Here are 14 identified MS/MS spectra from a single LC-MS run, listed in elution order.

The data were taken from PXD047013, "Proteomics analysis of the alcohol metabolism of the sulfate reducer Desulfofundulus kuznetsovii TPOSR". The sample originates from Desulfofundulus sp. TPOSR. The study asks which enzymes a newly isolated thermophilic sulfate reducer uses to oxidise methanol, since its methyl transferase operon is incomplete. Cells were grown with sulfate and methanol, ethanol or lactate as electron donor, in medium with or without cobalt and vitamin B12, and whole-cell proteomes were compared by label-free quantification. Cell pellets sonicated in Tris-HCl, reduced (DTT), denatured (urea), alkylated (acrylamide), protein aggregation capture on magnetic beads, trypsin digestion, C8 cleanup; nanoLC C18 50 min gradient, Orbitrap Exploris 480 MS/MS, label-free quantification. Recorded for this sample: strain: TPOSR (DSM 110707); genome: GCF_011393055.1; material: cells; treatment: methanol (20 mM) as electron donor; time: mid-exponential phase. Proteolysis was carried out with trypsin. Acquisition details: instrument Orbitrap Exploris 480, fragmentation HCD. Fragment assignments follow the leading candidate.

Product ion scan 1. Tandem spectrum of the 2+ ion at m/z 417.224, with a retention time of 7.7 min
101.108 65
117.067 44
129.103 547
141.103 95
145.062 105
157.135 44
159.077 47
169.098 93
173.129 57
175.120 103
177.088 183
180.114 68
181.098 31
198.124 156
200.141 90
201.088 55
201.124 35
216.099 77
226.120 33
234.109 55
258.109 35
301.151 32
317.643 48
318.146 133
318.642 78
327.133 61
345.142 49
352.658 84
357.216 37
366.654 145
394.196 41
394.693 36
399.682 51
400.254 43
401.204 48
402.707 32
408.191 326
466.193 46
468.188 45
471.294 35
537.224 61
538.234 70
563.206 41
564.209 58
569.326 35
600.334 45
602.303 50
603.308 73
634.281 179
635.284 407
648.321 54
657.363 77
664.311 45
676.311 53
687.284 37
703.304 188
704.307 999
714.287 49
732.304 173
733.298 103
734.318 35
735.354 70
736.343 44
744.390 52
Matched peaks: 177.09 = y2 +SA | 234.11 = y3 +G | 200.14 = b2 +AK | 400.25 = b4 +SL | 471.29 = b5 +A | 600.33 = b6 +E | 657.36 = b7 +G | 744.39 = b8 +S | 159.08 = y2-H2O | 216.10 = y3-H2O | 345.14 = y4-H2O | 101.11 = Imm-K
Call: AKSLAEGSA
Probability: 0.90
Also possible: none found
Chemical formula: C34H60N10O14
Bond coverage: 6 of 8
Order taken from the database: A1-K2, S3-L4

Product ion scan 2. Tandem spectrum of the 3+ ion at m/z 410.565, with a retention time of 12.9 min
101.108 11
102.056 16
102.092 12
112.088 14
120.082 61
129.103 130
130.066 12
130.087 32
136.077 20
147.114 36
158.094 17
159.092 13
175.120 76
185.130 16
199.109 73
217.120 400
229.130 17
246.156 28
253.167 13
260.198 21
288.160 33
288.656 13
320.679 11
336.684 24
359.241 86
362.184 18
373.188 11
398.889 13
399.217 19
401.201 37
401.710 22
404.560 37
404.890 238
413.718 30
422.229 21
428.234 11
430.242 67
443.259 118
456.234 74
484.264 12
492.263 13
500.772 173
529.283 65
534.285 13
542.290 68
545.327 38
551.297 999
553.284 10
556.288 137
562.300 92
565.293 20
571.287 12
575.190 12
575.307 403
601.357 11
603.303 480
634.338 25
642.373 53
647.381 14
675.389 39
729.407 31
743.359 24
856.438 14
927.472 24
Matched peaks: 175.12 = y1 +R | 246.16 = y2 +A | 359.24 = y3 +L | 545.33 = y4 +W | 642.37 = y5 +P | 729.41 = y6 +S | 443.26 = y7(2+) +R | 500.77 = y8(2+) +D | 551.30 = y9(2+) +T | 158.09 = y1-NH3 | 229.13 = y2-NH3 | 492.26 = y8-NH3(2+) | 542.29 = y9-H2O(2+) | 571.29 = b5-NH3 | 101.11 = a1 | 404.56 = parent-H2O(3+) | 404.89 = parent-NH3(3+) | 185.13 = int. LA | 373.19 = int. TDR | 112.09 = Imm-R-NH3 | 159.09 = Imm-W
Call: KTDRSPWLAR
Probability: 0.99
Also possible: none found
Chemical formula: C54H88N18O15
Bond coverage: 9 of 9
Order taken from the database: none

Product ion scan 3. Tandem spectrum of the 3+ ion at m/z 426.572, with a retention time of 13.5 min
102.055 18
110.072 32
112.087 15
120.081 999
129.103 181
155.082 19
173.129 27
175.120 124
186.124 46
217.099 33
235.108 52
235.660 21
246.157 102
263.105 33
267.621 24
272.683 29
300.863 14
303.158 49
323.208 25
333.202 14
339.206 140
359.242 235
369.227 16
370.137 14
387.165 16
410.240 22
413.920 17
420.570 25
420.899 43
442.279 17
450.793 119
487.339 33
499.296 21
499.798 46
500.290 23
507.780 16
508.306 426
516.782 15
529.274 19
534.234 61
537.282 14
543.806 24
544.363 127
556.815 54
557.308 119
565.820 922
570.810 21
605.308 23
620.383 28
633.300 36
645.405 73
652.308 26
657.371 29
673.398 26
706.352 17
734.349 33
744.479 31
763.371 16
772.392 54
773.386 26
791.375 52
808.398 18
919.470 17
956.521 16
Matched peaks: 175.12 = y1 +R | 246.16 = y2 +A | 359.24 = y3 +L | 487.34 = y4 +K | 544.36 = y5 +G | 272.68 = y5(2+) | 645.41 = y6 +T | 323.21 = y6(2+) | 744.48 = y7 +V | 450.79 = y8(2+) +R | 300.86 = y8(3+) | 508.31 = y9(2+) +D | 339.21 = y9(3+) | 565.82 = y10(2+) +D | 263.11 = b2 +FD | 534.23 = b4 +DR | 267.62 = b4(2+) | 633.30 = b5 +V | 734.35 = b6 +T | 791.38 = b7 +G | 919.47 = b8 +K | 516.78 = b9(2+) +L | 235.66 = y4-NH3(2+) | 442.28 = y8-NH3(2+) | 499.30 = y9-H2O(2+) | 499.80 = y9-NH3(2+) | 556.82 = y10-H2O(2+) | 557.31 = y10-NH3(2+) | 507.78 = b9-H2O(2+) | 235.11 = a2 | 605.31 = a5 | 706.35 = a6 | 420.57 = parent-H2O(3+) | 420.90 = parent-NH3(3+) | 186.12 = int. GK | 387.17 = int. DDR | 112.09 = Imm-R-NH3 | 120.08 = Imm-F
Call: FDDRVTGKLAR
Probability: 0.99
Also possible: none found
Chemical formula: C55H92N18O17
Bond coverage: 10 of 10
Order taken from the database: none

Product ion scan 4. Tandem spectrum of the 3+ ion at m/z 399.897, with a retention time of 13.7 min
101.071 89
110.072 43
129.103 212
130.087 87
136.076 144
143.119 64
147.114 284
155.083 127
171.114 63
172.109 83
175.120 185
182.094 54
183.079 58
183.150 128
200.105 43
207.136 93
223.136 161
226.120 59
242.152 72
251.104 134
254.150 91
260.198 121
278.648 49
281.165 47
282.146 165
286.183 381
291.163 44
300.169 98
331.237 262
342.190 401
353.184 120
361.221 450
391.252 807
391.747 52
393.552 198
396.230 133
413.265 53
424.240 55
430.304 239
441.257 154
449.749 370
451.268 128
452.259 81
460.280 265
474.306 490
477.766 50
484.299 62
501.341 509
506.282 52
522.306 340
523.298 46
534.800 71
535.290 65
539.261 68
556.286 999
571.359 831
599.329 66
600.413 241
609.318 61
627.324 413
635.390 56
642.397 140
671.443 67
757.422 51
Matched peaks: 175.12 = y1 +R | 361.22 = y3 +SV | 474.31 = y4 +L | 571.36 = y5 +P | 286.18 = y5(2+) | 642.40 = y6 +A | 757.42 = y7 +D | 342.19 = b3 +RGQ | 441.26 = b4 +V | 556.29 = b5 +D | 278.65 = b5(2+) | 627.32 = b6 +A | 172.11 = y3-H2O(2+) | 539.26 = b5-NH3 | 609.32 = b6-H2O | 413.27 = a4 | 599.33 = a6 | 101.07 = Imm-Q
Call: RGQVDAPLSVR
Probability: 0.99
Also possible: none found
Chemical formula: C50H88N18O16
Bond coverage: 7 of 10
Order taken from the database: R1-Q3, S9-V10

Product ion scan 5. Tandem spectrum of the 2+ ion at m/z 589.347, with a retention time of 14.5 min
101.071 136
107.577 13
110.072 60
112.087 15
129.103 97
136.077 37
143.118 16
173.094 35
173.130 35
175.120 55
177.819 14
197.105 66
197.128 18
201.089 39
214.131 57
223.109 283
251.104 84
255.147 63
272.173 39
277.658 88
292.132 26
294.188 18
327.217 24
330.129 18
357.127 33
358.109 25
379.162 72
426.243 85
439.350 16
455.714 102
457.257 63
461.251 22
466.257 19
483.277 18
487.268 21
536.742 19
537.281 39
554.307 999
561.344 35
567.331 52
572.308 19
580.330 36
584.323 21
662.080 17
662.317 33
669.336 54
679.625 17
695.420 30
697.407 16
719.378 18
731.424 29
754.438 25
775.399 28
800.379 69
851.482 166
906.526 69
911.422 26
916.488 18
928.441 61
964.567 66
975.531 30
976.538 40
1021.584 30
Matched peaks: 175.12 = y1 +R | 272.17 = y2 +P | 483.28 = y4 +PN | 584.32 = y5 +T | 697.41 = y6 +I | 754.44 = y7 +G | 851.48 = y8 +P | 426.24 = y8(2+) | 964.57 = y9 +I | 214.13 = b2 +GR | 327.22 = b3 +I | 695.42 = b7 | 906.53 = b9 +PN | 255.15 = y2-NH3 | 197.11 = b2-NH3 | 112.09 = Imm-R-NH3
Call: GRIPGITPNPR
Probability: 0.99
Also possible: none found
Chemical formula: C51H88N18O14
Bond coverage: 8 of 10
Order taken from the database: G1-R2, P8-N9
Probably mixed in: SYQMDPPNAR, charge 2, m/z 589.77; its peaks: 251.10 = b2 | 379.16 = b3 | 457.26 = y4 | 554.31 = y5 | 669.34 = y6 | 800.38 = y7 | 928.44 = y8

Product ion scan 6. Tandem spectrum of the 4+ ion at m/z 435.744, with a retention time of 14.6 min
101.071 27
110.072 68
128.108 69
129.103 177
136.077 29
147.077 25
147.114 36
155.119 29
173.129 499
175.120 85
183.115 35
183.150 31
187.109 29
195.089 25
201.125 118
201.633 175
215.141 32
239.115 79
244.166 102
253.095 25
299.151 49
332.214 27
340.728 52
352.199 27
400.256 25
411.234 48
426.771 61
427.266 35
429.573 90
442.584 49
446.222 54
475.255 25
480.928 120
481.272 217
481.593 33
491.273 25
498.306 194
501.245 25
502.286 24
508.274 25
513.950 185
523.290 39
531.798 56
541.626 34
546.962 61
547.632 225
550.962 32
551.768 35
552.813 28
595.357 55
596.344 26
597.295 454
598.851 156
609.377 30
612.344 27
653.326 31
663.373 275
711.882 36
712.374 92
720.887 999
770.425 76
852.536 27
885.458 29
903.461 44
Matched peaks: 175.12 = y1 +R | 598.85 = y9(2+) | 663.37 = y10(2+) +E | 442.58 = y10(3+) | 720.89 = y11(2+) +D | 480.93 = y11(3+) | 770.43 = y12(2+) +V | 513.95 = y12(3+) | 547.63 = y13(3+) +T | 201.13 = b2 +VT | 711.88 = y11-H2O(2+) | 712.37 = y11-NH3(2+) | 183.12 = b2-H2O | 173.13 = a2 | 136.08 = Imm-Y
Call: VTVDEGKRKEYIFR
Probability: 0.90
Also possible: none found
Chemical formula: C78H126N22O23
Bond coverage: 6 of 13
Order taken from the database: G6-F13

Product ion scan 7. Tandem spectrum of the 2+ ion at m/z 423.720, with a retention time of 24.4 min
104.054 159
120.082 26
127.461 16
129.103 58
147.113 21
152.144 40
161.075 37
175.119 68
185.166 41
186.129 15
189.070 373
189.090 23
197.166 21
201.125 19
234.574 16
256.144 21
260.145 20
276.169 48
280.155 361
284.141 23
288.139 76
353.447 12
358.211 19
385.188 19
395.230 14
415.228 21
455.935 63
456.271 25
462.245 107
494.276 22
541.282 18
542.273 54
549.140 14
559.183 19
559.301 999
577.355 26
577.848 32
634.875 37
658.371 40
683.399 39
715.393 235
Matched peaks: 175.12 = y1 +R | 276.17 = y2 +T | 462.25 = y3 +W | 559.30 = y4 +P | 280.16 = y4(2+) | 658.37 = y5 +V | 715.39 = y6 +G | 189.07 = b2 +MG | 288.14 = b3 +V | 385.19 = b4 +P | 542.27 = y4-NH3 | 161.08 = a2 | 260.15 = a3 | 256.14 = int. PW-CO | 284.14 = int. PW | 104.05 = Imm-M
Call: MGVPWTR
Probability: 0.99
Also possible: none found
Chemical formula: C38H59N11O9S
Bond coverage: 6 of 6
Order taken from the database: none

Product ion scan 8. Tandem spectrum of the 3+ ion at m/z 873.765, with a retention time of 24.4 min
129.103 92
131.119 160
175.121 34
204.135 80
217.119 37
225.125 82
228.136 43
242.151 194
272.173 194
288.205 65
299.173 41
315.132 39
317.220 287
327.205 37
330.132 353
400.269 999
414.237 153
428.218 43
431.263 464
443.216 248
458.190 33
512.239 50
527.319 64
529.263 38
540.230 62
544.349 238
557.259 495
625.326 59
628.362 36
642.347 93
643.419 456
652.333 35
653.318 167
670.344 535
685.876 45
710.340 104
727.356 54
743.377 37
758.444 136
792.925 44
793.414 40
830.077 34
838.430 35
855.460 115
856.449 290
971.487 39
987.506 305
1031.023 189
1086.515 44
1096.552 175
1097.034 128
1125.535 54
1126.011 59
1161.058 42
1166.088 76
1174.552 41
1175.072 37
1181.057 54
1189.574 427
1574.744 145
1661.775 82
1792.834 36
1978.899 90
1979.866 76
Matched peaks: 400.27 = y3 +PRK | 628.36 = y11(2+) | 685.88 = y12(2+) +D | 792.93 = y14(2+) +VD | 987.51 = y17(2+) +PYE | 1031.02 = y18(2+) +S | 1161.06 = y20(2+) +EM | 1189.57 = y21(2+) +G | 242.15 = b2 +LQ | 299.17 = b3 +G | 428.22 = b4 +E | 129.10 = y1-H2O | 1181.06 = y21-NH3(2+) | 225.13 = b2-NH3 | 315.13 = int. QGE | 330.13 = int. VDD
Call: LQGEMSPYEVDDSSPSIIRDPRK
Probability: 0.90
Also possible: none found
Chemical formula: C111H179N31O40S
Bond coverage: 9 of 22
Order taken from the database: L1-Q2, P7-E9, V10-D11, S13-D20, P21-K23

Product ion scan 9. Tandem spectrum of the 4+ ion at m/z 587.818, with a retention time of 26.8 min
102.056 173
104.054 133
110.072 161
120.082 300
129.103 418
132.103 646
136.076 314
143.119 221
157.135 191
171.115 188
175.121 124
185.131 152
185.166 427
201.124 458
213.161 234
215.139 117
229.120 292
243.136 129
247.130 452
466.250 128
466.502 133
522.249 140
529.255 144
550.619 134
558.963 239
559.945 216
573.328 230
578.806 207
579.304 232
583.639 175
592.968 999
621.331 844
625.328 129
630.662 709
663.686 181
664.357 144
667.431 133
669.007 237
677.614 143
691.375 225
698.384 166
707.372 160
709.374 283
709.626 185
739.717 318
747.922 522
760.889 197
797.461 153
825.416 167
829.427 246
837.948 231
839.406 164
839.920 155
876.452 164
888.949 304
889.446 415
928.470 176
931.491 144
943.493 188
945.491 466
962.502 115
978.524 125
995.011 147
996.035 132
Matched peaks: 132.10 = y1 +I | 247.13 = y2 +D | 213.16 = b2 +VL | 529.26 = b9(2+) | 888.95 = b15(2+) | 592.97 = b15(3+) | 945.49 = b16(2+) +L | 630.66 = b16(3+) | 663.69 = b17(3+) +V | 739.72 = b19(3+) +LD | 229.12 = y2-H2O | 962.50 = y16-H2O(2+) | 185.17 = a2 | 102.06 = Imm-E | 110.07 = Imm-H | 136.08 = Imm-Y | 889.45 = b15(2+) iso1
Call: VLGHKDYDEVVHRNNLVLDI
Probability: 0.90
Also possible: none found
Chemical formula: C104H166N30O32
Bond coverage: 7 of 19
Order taken from the database: V1-L2, G3-E9, V10-N15

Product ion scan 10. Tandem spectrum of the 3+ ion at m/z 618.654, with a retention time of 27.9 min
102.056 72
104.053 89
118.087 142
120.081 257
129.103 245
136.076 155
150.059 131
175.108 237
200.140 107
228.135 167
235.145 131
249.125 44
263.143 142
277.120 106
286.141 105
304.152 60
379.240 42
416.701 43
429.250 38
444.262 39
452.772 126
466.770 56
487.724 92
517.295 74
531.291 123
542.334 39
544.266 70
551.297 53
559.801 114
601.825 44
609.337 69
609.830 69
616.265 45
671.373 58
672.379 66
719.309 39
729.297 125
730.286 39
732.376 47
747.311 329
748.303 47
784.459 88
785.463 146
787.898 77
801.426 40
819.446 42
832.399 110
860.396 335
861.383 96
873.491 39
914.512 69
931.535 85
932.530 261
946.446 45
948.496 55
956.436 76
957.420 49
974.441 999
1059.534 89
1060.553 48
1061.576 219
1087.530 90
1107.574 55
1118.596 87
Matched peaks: 873.49 = y7 | 551.30 = y9(2+) +DI | 601.83 = y10(2+) +T | 732.38 = y12(2+) +NF | 263.14 = b2 +YV | 787.90 = y13-NH3(2+) | 235.15 = a2 | 120.08 = Imm-F | 136.08 = Imm-Y
Call: YVQNFTDIDDKIINR
Probability: 0.90
Also possible: none found
Chemical formula: C82H128N22O27
Bond coverage: 5 of 14
Order taken from the database: Y1-V2, N4-F5, D7-I8, D9-R15

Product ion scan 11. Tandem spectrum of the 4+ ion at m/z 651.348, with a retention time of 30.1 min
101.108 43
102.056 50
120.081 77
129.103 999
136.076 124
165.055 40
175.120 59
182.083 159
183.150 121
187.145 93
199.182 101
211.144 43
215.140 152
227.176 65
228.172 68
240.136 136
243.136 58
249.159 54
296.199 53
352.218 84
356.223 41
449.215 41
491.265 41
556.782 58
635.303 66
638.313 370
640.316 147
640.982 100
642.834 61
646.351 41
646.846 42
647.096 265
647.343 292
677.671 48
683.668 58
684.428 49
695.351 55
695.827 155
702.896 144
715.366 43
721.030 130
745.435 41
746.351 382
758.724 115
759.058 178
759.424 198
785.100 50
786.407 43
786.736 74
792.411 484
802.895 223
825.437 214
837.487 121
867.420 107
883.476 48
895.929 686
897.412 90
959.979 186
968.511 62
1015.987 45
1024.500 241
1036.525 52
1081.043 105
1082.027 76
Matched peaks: 175.12 = y1 +R | 352.22 = y6(2+) | 491.27 = y8(2+) +YD | 556.78 = y9(2+) +M | 638.31 = y10(2+) +Y | 695.83 = y11(2+) +D | 746.35 = y12(2+) +T | 802.90 = y13(2+) +L | 867.42 = y14(2+) +E | 895.93 = y15(2+) +G | 959.98 = y16(2+) +K | 640.32 = y16(3+) | 1024.50 = y17(2+) +E | 1081.04 = y18(2+) +I | 721.03 = y18(3+) | 758.72 = y19(3+) +L | 792.41 = y20(3+) +T | 825.44 = y21(3+) +V | 228.17 = b2 +KV | 684.43 = b6 | 1015.99 = y17-NH3(2+) | 211.14 = b2-NH3 | 101.11 = a1 | 646.85 = parent-H2O(4+) | 647.10 = parent-NH3(4+) | 187.15 = int. TL-CO | 199.18 = int. LI-CO | 215.14 = int. TL | 227.18 = int. LI | 243.14 = int. IE | 356.22 = int. LIE | 102.06 = Imm-E | 136.08 = Imm-Y | 647.34 = parent-NH3(4+) iso1 | 759.06 = y19(3+) iso1
Call: KVTLIEKGELTDYMYDRLTASR
Probability: 0.99
Also possible: none found
Chemical formula: C114H188N30O37S
Bond coverage: 16 of 21
Order taken from the database: Y15-D16, R17-S21

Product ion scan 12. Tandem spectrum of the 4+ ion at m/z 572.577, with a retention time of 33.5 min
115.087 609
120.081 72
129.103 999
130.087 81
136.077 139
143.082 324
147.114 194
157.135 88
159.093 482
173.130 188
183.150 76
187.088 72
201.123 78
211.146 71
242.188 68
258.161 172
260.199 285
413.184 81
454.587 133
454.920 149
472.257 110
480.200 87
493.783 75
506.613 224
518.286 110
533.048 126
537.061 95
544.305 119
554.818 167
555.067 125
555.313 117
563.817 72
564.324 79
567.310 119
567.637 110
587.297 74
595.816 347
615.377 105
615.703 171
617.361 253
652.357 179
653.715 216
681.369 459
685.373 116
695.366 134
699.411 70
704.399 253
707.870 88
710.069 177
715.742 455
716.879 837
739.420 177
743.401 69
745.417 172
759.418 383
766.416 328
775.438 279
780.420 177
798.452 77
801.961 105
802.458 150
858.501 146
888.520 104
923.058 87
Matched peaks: 147.11 = y1 +K | 260.20 = y2 +L | 518.29 = y4 +EE | 617.36 = y5 +V | 780.42 = y6 +Y | 681.37 = y11(2+) | 454.59 = y11(3+) | 745.42 = y12(2+) +K | 801.96 = y13(2+) +L | 858.50 = y14(2+) +I | 615.38 = y15(3+) +K | 653.72 = y16(3+) +D | 715.74 = y17(3+) +W | 537.06 = y17(4+) | 739.42 = y18(3+) +A | 554.82 = y18(4+) | 143.08 = b2 +AA | 685.37 = b6 | 798.45 = b7 +L | 129.10 = y1-H2O | 130.09 = y1-NH3 | 242.19 = y2-H2O | 567.31 = y9-H2O(2+) | 115.09 = a2 | 136.08 = Imm-Y | 159.09 = Imm-W | 454.92 = y11(3+) iso1 | 555.07 = y18(4+) iso1 | 555.31 = y18(4+) iso2 | 802.46 = y13(2+) iso1
Call: AAWDKILKPIQDKYVEELK
Probability: 0.99
Also possible: none found
Chemical formula: C107H171N25O30
Bond coverage: 13 of 18
Order taken from the database: P9-K13

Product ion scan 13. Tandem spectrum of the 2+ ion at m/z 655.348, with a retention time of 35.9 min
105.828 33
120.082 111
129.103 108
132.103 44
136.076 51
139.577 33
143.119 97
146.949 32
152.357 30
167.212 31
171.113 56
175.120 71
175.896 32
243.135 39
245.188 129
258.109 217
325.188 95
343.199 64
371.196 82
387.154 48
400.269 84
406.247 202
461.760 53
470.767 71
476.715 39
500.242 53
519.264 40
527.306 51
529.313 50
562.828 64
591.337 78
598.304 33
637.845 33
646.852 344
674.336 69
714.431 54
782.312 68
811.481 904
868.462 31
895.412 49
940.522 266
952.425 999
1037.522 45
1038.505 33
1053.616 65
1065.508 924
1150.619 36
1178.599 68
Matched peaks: 132.10 = y1 +L | 245.19 = y2 +I | 171.11 = b2 +AV | 674.34 = b6 | 952.43 = b8 +YD | 476.72 = b8(2+) | 1065.51 = b9 +L | 1178.60 = b10 +I | 143.12 = a2 | 1037.52 = a9 | 136.08 = Imm-Y
Call: AVSRMEYDLIL
Probability: 0.99
Also possible: none found
Chemical formula: C58H96N14O18S
Bond coverage: 5 of 10
Order taken from the database: A1-V2, S3-E6, Y7-D8

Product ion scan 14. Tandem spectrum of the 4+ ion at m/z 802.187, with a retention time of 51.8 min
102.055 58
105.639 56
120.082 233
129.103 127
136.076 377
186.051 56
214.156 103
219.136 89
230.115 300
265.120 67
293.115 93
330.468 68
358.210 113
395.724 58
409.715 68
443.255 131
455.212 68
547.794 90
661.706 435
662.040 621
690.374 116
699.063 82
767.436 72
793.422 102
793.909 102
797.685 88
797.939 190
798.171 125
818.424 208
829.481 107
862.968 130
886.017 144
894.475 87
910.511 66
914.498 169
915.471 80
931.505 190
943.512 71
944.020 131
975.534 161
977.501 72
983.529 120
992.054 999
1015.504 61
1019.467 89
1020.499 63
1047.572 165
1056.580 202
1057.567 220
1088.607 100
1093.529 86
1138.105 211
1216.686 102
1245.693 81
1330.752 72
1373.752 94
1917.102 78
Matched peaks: 975.53 = y8 | 1088.61 = y9 +L | 1216.69 = y10 +Q | 829.48 = y14(2+) | 886.02 = y15(2+) +L | 992.05 = y17(2+) +PD | 661.71 = y17(3+) | 1056.58 = y18(2+) +E | 1138.11 = y19(2+) +Y | 818.42 = b6 | 409.72 = b6(2+) | 931.51 = b7 +I | 547.79 = b8(2+) +Y | 129.10 = y1-H2O | 983.53 = y17-NH3(2+) | 1047.57 = y18-H2O(2+) | 214.16 = a2 | 797.69 = parent-H2O(4+) | 797.94 = parent-NH3(4+) | 265.12 = int. YE-CO | 293.12 = int. YE | 102.06 = Imm-E | 120.08 = Imm-F | 136.08 = Imm-Y | 662.04 = y17(3+) iso1
Call: QIKDWFIYEPDLEKAIQLGMELREIK
Probability: 0.90
Also possible: none found
Chemical formula: C148H233N35O42S
Bond coverage: 9 of 25
Order taken from the database: Q1-F6, P10-D11, E13-I16, G19-K26